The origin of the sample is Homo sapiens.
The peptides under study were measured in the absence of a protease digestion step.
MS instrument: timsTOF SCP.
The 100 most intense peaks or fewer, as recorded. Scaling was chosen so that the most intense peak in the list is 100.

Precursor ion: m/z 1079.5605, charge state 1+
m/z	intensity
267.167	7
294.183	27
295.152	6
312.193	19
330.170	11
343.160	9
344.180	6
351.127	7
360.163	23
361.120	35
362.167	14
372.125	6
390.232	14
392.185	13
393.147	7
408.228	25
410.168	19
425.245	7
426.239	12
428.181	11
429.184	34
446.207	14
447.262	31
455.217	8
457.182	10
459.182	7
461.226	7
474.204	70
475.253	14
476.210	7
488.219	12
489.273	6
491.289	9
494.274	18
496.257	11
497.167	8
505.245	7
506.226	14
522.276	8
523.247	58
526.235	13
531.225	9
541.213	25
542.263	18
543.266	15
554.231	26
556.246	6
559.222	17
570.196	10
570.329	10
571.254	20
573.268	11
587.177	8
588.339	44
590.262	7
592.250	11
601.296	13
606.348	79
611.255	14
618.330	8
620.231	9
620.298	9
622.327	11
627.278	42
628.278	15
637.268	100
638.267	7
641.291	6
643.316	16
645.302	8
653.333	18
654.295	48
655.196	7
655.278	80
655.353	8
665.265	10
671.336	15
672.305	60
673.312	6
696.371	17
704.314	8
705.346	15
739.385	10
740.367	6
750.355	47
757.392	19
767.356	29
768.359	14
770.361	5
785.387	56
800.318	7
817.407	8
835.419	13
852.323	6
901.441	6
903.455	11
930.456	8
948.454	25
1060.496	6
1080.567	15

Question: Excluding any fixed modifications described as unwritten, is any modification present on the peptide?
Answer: No, none to report.

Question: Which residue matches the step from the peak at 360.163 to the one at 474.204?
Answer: The two peaks differ by 114.041; this matches asparagine (N), residue mass 114.043.

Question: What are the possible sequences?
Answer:
  LMDNPTLYL (confident)

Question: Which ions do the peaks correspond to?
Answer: 606.348 = y5 | 835.419 = y7 | 360.163 = b3 | 474.204 = b4 | 571.254 = b5 | 672.305 = b6 | 785.387 = b7 | 948.454 = b8 | 491.289 = y4-H2O | 588.339 = y5-H2O | 817.407 = y7-H2O | 457.182 = b4-NH3 | 554.231 = b5-NH3 | 654.295 = b6-H2O | 655.278 = b6-NH3 | 930.456 = b8-H2O | 446.207 = a4 | 543.266 = a5 | 757.392 = a7 | 294.183 = int PTL-H2O | 312.193 = int PTL | 361.120 = int MDN | 426.239 = int NPTL | 428.181 = int DNPT | 475.253 = int PTLY | 673.312 = b6 M+1

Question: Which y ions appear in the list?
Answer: y5 and y7.

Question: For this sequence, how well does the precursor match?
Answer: Calculation gives m/z 1079.5442, hence an error of +15.1 ppm.

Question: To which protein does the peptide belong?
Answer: Transcription initiation factor TFIID subunit 6 (TAF6, P49848), residues 289 to 297.

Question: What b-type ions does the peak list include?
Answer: b3, b4, b5, b6, b7 and b8.